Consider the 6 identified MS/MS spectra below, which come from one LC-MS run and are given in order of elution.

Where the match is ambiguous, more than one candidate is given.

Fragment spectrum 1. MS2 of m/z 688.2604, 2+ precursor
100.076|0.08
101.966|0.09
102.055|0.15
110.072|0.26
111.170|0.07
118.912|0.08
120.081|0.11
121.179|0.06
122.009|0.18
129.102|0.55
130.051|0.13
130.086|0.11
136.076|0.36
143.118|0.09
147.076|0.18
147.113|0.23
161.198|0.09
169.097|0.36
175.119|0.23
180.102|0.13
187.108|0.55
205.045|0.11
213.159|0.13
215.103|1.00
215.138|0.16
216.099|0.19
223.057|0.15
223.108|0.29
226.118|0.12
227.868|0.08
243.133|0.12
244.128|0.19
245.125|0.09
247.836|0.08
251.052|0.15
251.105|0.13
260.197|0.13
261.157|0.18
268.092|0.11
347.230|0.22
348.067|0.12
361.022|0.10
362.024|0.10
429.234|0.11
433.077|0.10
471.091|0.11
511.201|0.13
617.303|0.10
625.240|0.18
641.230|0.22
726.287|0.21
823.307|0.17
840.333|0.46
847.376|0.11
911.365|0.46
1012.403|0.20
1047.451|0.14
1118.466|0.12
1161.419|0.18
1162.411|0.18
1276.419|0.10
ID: VDC[+45.9877]TANTNTC[+45.9877]NK (confidence 90%)
Annotated peaks: {"y1-18": 129.10, "y1-17": 130.09, "y1": 147.11, "a2": 187.11, "b2": 215.10, "y2-17": 244.13, "y2": 261.16, "y4": 511.20, "y5": 625.24, "y6": 726.29, "y7-17": 823.31, "y7": 840.33, "y8": 911.37, "y9": 1012.40, "y10": 1161.42, "y11": 1276.42}

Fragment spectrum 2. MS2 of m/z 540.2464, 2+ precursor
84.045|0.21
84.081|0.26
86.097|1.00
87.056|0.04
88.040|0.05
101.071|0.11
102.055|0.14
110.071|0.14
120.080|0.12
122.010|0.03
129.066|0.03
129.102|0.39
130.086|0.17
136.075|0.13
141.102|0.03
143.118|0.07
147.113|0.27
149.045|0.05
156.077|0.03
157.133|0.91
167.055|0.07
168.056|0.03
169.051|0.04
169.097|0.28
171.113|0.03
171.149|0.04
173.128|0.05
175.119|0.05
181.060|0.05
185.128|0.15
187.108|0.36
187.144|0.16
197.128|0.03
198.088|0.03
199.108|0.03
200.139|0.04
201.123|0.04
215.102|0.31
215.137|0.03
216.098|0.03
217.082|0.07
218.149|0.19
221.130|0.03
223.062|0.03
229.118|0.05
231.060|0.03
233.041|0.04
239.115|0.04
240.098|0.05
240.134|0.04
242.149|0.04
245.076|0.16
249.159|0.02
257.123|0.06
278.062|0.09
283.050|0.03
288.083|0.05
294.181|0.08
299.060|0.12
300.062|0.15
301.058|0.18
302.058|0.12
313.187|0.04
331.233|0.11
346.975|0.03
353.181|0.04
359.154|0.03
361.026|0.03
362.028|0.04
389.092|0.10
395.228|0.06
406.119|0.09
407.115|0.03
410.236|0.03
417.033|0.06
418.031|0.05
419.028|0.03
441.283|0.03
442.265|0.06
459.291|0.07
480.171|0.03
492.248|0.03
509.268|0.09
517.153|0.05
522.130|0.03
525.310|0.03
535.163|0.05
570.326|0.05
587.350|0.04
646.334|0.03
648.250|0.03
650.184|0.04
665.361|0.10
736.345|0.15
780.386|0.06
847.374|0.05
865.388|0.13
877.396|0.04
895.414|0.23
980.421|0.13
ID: VDEC[+45.9877]QQLAK (confidence 90%)
Annotated peaks: {"immonium E-18": 84.05, "immonium K-17": 84.08, "immonium L/I": 86.10, "immonium D": 88.04, "immonium Q": 101.07, "immonium E": 102.06, "y1-18": 129.10, "y1-17": 130.09, "y1": 147.11, "a2": 187.11, "y2-18": 200.14, "y2-17": 201.12, "b2": 215.10, "y2": 218.15, "y5^2": 294.18, "QLA internal": 313.19, "y3": 331.23, "C[+45.9877]QQ internal": 406.12, "y4-18": 441.28, "y4-17": 442.27, "y4": 459.29, "DEC[+45.9877]Q internal": 522.13, "EC[+45.9877]QQ internal": 535.16, "y5-17": 570.33, "y5": 587.35, "y6": 736.35, "y7-18": 847.37, "y7": 865.39, "y8": 980.42}

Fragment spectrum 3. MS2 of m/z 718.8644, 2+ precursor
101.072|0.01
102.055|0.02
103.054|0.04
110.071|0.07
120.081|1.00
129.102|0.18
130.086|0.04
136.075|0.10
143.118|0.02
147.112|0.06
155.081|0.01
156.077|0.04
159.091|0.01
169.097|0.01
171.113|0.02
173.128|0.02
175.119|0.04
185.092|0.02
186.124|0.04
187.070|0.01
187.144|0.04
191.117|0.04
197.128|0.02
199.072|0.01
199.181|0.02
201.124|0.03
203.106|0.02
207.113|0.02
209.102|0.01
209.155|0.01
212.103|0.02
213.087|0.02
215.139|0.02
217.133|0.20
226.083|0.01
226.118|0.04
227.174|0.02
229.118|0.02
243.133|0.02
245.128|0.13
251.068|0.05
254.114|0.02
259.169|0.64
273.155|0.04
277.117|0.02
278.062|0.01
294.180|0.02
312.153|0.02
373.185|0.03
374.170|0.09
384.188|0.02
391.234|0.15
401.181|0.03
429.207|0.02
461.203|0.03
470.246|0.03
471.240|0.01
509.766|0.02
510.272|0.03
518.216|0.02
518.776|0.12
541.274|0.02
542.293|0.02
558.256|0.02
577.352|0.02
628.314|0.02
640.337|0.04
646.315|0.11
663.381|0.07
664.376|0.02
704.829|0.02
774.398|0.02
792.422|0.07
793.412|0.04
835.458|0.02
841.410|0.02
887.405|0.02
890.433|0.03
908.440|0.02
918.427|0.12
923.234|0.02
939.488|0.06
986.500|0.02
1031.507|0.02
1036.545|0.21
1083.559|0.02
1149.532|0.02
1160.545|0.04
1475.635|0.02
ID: (-17.03)-QAAFPFESGKPFK (confidence 99%)
Annotated peaks: {"immonium Q": 101.07, "immonium E": 102.06, "immonium F": 120.08, "y1-18": 129.10, "y1-17": 130.09, "y1": 147.11, "a2": 155.08, "a3": 226.12, "b3": 254.11, "SGK internal": 273.16, "y2": 294.18, "a4": 373.19, "PFE internal": 374.17, "y3": 391.23, "b4": 401.18, "PFES internal": 461.20, "y8^2": 470.25, "y9-18^2": 509.77, "y9^2": 518.78, "PFESGK internal": 646.32, "y6": 663.38, "y7": 792.42, "y8": 939.49, "y9": 1036.55}

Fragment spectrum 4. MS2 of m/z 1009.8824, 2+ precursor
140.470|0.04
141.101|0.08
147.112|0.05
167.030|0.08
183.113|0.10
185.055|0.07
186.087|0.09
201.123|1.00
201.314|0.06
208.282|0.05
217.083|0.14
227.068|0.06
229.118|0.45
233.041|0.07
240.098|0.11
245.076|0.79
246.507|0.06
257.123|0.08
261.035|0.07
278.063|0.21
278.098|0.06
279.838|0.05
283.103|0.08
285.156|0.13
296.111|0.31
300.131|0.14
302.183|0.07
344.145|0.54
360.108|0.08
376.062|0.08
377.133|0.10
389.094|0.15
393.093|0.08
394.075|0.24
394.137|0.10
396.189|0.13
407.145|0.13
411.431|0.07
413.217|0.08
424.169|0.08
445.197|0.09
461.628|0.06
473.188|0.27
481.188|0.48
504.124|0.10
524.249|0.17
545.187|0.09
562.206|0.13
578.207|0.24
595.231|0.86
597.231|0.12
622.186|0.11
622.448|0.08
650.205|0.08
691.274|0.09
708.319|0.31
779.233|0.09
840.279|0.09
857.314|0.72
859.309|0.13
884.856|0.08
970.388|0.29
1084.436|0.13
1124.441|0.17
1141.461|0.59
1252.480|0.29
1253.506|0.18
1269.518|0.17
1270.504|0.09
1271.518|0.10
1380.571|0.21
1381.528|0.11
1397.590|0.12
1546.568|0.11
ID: DIDEC[+45.9877]QQGNLC[+45.9877]INGQC[+45.9877]K (confidence 90%)
Annotated peaks: {"y1": 147.11, "QG internal": 186.09, "a2": 201.12, "DE-28 internal": 217.08, "b2": 229.12, "DE internal": 245.08, "QQ internal": 257.12, "C[+45.9877]Q internal": 278.06, "y2-18": 278.10, "GNL internal": 285.16, "y2": 296.11, "QGN internal": 300.13, "b3": 344.15, "DEC[+45.9877]-18 internal": 376.06, "NLC[+45.9877] internal": 377.13, "DEC[+45.9877] internal": 394.08, "y3-17": 407.15, "QGNL internal": 413.22, "y3": 424.17, "b4": 473.19, "y4": 481.19, "y5-17": 578.21, "y5": 595.23, "b5": 622.19, "y6": 708.32, "y7-17": 840.28, "y7": 857.31, "y8": 970.39, "y9": 1084.44, "y10-17": 1124.44, "y10": 1141.46, "y11-17": 1252.48, "y11": 1269.52, "y12-17": 1380.57, "y12": 1397.59, "y13": 1546.57}

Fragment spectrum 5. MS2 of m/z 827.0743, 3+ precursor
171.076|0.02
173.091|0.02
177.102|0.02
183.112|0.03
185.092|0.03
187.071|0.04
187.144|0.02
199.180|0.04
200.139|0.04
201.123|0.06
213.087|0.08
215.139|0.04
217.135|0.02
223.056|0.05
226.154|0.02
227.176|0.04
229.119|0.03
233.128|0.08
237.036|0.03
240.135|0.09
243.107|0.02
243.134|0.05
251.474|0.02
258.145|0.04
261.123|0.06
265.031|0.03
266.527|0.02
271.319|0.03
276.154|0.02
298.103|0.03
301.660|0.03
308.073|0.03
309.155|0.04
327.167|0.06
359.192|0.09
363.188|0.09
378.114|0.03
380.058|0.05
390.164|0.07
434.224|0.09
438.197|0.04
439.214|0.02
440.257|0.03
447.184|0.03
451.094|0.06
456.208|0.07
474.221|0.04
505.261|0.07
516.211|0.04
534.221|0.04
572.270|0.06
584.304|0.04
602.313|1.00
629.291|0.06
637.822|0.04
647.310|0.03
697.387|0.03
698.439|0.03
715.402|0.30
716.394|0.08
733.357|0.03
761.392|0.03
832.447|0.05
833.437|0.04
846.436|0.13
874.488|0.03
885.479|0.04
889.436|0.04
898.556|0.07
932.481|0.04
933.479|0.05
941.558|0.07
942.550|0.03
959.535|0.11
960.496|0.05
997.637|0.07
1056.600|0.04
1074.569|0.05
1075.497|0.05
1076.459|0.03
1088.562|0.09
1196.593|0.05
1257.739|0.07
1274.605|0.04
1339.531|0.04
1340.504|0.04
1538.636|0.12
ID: AKPYEGSILEADC[+45.9877]DILIPAASEK (confidence 90%)
Annotated peaks: {"y3-18^2": 173.09, "b2-17": 183.11, "EG internal": 187.07, "IL-28 internal": 199.18, "b2": 200.14, "SI internal": 201.12, "LE-28 internal": 215.14, "KP internal": 226.15, "IL internal": 227.18, "DI internal": 229.12, "PY-28 internal": 233.13, "DC[+45.9877]-28 internal": 237.04, "PAA internal": 240.14, "LE internal": 243.13, "y2-18": 258.15, "PY internal": 261.12, "DC[+45.9877] internal": 265.03, "y2": 276.15, "y6^2": 301.66, "PAAS internal": 327.17, "y3": 363.19, "C[+45.9877]DI internal": 378.11, "DC[+45.9877]D internal": 380.06, "PYE internal": 390.16, "y4": 434.22, "PYEG internal": 447.18, "ADC[+45.9877]D internal": 451.09, "PAASE internal": 456.21, "y5": 505.26, "PYEGS internal": 534.22, "b5-17": 572.27, "y6-18": 584.30, "y6": 602.31, "b6-17": 629.29, "b12^2": 637.82, "y7-18": 697.39, "y7": 715.40, "b7": 733.36, "b8": 846.44, "y9": 941.56, "b9": 959.54, "y10": 1056.60, "b10": 1088.56, "b12": 1274.61, "b14": 1538.64}

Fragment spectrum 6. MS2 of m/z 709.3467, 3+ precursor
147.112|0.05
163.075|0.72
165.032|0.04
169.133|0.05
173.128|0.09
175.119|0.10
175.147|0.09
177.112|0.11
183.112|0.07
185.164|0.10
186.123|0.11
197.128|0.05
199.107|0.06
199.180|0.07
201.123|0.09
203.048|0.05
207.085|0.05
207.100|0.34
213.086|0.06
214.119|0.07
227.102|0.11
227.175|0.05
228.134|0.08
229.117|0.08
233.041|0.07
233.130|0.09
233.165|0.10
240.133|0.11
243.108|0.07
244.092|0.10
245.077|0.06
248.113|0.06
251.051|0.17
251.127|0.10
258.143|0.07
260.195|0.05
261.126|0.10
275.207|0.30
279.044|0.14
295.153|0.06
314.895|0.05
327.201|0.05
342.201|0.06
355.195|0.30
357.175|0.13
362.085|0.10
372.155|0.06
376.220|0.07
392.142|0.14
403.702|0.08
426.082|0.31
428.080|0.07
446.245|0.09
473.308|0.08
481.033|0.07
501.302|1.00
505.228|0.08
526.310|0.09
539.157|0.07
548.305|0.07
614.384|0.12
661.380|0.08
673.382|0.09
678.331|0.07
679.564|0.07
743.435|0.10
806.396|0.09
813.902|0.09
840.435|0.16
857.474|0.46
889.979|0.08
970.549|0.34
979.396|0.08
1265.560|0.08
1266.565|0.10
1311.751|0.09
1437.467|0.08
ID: C[+45.9877]EM[+15.9949]LFEDLLLNEIPEKK (confidence 90%)
Annotated peaks: {"y1": 147.11, "a2": 251.05, "y2": 275.21, "b2": 279.04, "DLL internal": 342.20, "PEK internal": 355.20, "LNE internal": 357.18, "b3-64": 362.09, "FED internal": 392.14, "b3": 426.08, "y4": 501.30, "LFED internal": 505.23, "b4": 539.16, "y5": 614.38, "y6": 743.44, "y7-17": 840.44, "y7": 857.47, "y8": 970.55, "y11": 1311.75}

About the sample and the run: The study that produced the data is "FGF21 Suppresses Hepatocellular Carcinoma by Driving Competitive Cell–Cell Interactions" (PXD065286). Sample organism: Canis lupus familiaris. Experimental condition: strain: MDCK; material: cells; genotype: FLAG-tagged ASK1 stable expression with tetracycline-inducible Scrib shRNA; extract: biotin switch, anti-FLAG immunoprecipitation of ASK1, trypsin digest. Proteolysis: trypsin. The peptides were measured on Q Exactive.